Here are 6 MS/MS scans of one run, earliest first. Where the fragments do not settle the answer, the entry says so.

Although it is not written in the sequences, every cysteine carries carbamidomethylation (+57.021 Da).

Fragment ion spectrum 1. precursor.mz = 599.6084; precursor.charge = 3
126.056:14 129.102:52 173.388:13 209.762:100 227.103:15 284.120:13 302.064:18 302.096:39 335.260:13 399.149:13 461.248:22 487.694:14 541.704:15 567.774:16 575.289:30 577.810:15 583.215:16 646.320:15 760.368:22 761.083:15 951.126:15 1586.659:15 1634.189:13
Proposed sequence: unassigned

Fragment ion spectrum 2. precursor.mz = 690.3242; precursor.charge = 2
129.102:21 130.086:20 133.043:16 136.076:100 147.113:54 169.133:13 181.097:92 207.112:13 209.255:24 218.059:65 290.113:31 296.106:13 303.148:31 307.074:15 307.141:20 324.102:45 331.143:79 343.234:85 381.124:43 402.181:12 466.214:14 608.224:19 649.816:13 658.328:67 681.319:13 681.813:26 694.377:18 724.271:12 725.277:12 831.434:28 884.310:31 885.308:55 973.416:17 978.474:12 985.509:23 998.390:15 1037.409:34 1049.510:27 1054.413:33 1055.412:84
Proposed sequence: no peptide assigned

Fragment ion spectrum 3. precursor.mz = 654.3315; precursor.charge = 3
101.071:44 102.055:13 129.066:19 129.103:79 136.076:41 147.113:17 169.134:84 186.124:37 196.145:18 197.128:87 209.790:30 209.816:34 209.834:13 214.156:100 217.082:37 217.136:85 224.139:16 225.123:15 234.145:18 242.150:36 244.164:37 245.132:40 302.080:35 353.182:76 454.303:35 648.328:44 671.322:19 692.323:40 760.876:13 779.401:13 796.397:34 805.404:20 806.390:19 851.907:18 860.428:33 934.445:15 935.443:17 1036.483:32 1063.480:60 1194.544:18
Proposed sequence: QIQANLEKTEDSKLQES (0.90)
Modifications: none | Chemical formula: C81H137N23O33 | Matched intensity: 39% | Bonds covered: 6 of 16
Peak annotations: 101.07: a1; 102.06: imm(E); 214.16: a2; 217.08: y2-H2O; 224.14: b2-H2O; 225.12: b2-NH3; 242.15: b2; 353.18: b3-NH3; 648.33: precursor-H2O^3+; 760.88: y13^2+; 779.40: b7-H2O; 796.40: y14^2+; 806.39: y7; 851.91: y15-NH3^2+; 860.43: y15^2+; 935.44: y8; 1036.48: y9

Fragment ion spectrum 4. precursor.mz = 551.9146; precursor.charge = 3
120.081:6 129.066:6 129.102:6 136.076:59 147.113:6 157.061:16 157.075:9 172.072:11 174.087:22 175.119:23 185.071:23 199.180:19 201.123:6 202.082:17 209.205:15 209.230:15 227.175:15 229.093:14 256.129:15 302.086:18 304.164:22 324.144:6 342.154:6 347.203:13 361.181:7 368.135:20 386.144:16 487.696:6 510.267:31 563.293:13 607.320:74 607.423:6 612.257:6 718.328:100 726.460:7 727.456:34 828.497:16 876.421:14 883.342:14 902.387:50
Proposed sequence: no peptide assigned

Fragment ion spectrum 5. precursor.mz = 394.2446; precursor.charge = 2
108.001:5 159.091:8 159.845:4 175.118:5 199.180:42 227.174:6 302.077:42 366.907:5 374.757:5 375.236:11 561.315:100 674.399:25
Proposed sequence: LIGNKSR (0.50)
Peak annotations: 175.12: y1; 199.18: a2; 227.17: b2; 561.32: y5; 674.40: y6

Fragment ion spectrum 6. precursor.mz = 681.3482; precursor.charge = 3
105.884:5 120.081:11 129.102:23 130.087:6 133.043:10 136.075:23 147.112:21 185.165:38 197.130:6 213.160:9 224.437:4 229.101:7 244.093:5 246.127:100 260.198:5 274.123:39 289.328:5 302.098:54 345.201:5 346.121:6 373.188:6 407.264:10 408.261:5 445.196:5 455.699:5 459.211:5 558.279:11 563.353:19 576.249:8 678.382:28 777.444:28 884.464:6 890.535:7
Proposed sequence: no reliable match

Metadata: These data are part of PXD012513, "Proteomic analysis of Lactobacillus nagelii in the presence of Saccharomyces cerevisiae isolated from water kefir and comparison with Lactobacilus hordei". Cultures TCA-precipitated, acetone washed, urea lysis with glass-bead disruption, DTT reduction, chloroacetamide alkylation, trypsin digestion, C18 desalting; nanoLC C18 120 min gradient on Q Exactive HF, data-dependent HCD, label-free. Protein digestion was performed with trypsin. Precursors were fragmented using HCD; instrument: Q Exactive HF.